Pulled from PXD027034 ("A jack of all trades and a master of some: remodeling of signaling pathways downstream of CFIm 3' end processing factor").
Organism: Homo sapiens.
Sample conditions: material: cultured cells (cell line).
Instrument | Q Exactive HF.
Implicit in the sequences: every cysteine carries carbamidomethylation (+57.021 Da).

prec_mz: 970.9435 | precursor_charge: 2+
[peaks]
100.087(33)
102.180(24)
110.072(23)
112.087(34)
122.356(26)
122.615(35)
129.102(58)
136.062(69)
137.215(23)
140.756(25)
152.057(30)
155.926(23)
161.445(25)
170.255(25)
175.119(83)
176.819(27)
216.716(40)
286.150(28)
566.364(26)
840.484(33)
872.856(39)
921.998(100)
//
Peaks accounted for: no assignments
Potential peptides: not identified